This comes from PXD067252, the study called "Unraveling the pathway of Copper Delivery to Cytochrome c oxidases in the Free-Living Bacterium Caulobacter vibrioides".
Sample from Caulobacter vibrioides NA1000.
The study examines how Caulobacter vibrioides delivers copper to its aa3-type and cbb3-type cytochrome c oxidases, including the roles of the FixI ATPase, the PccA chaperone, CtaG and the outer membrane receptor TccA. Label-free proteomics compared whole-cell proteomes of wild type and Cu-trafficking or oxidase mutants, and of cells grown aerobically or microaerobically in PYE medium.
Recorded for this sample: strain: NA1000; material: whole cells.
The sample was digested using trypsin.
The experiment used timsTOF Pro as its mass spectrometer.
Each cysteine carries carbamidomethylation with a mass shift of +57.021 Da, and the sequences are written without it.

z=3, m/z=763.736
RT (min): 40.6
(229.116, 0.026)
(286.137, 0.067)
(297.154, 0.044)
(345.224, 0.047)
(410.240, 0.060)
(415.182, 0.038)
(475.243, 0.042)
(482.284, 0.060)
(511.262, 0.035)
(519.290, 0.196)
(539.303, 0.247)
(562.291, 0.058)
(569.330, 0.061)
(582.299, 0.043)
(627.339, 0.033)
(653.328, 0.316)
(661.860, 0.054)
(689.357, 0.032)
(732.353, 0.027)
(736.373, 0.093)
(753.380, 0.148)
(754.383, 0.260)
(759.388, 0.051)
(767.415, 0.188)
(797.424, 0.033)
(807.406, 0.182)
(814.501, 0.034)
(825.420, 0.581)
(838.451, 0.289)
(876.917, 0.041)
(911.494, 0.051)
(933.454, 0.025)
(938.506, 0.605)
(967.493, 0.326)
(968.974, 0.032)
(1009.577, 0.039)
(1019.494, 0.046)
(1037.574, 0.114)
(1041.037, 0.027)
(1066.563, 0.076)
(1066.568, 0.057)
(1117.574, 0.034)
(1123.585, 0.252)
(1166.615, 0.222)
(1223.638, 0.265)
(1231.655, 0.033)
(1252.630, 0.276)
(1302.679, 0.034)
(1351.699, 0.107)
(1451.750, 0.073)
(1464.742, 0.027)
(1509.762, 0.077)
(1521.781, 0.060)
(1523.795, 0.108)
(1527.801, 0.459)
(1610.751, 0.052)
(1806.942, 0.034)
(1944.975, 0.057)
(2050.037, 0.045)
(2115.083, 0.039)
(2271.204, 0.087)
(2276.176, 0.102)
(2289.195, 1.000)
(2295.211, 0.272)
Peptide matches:
* RPAGEAATALVEGVEALDGHVAR [near certain]
PTMs: none
Molecular formula: C97H161N31O33
Calculated monoisotopic mass: 2288.1873 Da
Intensity explained: 72%
Bond coverage: 15 of 22
Protein match: ABC transporter, ATP-binding protein cydD (cydD, A0A0H3C5L2)
Taxon: Caulobacter vibrioides
Ions assigned: 229.116 internal VE | 286.137 internal VEG | 345.224 y3 | 415.182 internal EGVE | 475.243 y9-H2O++ | 482.284 y4 | 511.262 b5 | 519.290 b11++ | 539.303 y5 | 562.291 y11++ | 582.299 b6 | 661.860 b14++ | 736.373 b8-H2O | 753.380 b16-NH3++ | 754.383 b8 | 767.415 y7 | 797.424 a9 | 807.406 b9-H2O | 825.420 b9 | 838.451 y8 | 938.506 b10 | 967.493 y9 | 1009.577 a11 | 1037.574 b11 | 1066.563 y10 | 1123.585 y11 | 1166.615 b12 | 1223.638 b13 | 1252.630 y12 | 1351.699 y13 | 1451.750 b15 | 1944.975 b20 | 2115.083 b22 | 2289.195 prec